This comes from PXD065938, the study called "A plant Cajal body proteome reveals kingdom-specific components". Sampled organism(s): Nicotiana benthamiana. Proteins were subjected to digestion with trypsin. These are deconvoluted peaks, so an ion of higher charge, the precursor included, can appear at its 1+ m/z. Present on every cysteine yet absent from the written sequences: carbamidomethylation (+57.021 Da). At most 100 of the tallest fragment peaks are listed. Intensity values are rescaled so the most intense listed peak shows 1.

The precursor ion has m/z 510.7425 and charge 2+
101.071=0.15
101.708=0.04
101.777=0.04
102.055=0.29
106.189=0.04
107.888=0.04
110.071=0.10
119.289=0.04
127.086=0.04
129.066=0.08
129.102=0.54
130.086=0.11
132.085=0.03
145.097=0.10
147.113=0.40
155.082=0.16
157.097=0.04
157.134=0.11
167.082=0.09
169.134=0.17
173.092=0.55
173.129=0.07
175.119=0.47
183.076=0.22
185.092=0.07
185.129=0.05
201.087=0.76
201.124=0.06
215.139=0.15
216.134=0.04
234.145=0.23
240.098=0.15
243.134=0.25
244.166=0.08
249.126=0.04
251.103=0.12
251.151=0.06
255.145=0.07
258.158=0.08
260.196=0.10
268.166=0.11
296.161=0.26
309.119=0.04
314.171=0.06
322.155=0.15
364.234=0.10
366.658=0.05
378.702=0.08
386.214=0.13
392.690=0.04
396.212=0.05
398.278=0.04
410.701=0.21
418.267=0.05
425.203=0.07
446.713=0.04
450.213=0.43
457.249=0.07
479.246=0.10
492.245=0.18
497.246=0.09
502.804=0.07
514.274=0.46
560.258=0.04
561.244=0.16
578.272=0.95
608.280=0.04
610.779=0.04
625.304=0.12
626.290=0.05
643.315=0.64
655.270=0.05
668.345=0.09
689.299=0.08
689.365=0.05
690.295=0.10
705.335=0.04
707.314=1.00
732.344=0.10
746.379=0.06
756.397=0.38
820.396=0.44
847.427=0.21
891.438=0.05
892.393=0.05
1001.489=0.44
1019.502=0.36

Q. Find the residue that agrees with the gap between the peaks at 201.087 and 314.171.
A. The peaks are 113.084 apart, matching leucine or isoleucine (L/I) with residue mass 113.084.

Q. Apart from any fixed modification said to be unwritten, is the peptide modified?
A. Yes; oxidation on M7.

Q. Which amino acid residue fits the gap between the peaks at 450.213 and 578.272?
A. The interval measures 128.059 and matches glutamine (Q), residue mass 128.059.

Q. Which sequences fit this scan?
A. EALEQQM(+15.99)R
Certainty: 99%

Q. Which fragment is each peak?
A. 101.071: Q immonium, 102.055: a1, 157.134: internal-AL-CO, 173.092: a2, 175.119: y1, 183.076: b2-H2O, 185.129: internal-AL, 201.087: b2, 215.139: internal-LE-CO, 243.134: internal-LE, 258.158: y2-CH4SO, 296.161: b3-H2O, 314.171: b3, 322.155: y2, 378.702: y6-CH4SO++, 386.214: y3-CH4SO, 410.701: y6++, 425.203: b4-H2O, 450.213: y3, 514.274: y4-CH4SO, 560.258: y4-H2O, 561.244: y4-NH3, 578.272: y4, 643.315: y5-CH4SO, 689.299: y5-H2O, 707.314: y5, 756.397: y6-CH4SO, 820.396: y6, 891.438: y7